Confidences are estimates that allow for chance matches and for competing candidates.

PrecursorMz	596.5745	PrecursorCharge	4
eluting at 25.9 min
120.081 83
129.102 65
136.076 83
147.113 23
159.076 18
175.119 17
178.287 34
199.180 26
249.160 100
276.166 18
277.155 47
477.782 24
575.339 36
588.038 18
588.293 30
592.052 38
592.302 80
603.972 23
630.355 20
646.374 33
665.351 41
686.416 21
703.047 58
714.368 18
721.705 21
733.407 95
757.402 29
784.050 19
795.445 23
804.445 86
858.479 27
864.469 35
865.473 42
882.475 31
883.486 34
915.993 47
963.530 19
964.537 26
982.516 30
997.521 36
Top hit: IYLYDTSDEKKLDIGLELVR
ID confidence: 0.90
Next best: -
Calculated monoisotopic mass: 2382.2682 Da; Precursor mass error: +0.3 ppm; Matched intensity: 33%; Cleavages seen: 7 of 19; Source protein: Tudor and KH domain-containing protein (Tdrkh, Q80VL1); Measured neutral mass: 2382.269 Da
What each peak is: 249.160 (a2), 136.076 (Imm-Y), 703.047 (y18+++), 915.993 (y16++), 277.155 (b2), 665.351 (y17+++), 997.521 (y17++), 757.402 (y19+++), 858.479 (y15++), 686.416 (y6), 175.119 (y1)

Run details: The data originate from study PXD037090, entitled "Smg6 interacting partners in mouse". The sample was taken from Mus musculus. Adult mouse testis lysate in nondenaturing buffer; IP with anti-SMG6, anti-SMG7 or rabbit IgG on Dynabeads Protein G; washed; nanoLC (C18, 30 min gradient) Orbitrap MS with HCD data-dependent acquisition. Recorded for this sample: material: chromatoid body from testis; genotype: Smg6 germ-cell conditional knockout (Ngn3-Cre); extract: DDX4 immunoprecipitation (chromatoid body isolation). Digestion protease: trypsin. Which instrument and fragmentation? LTQ Orbitrap Elite and HCD.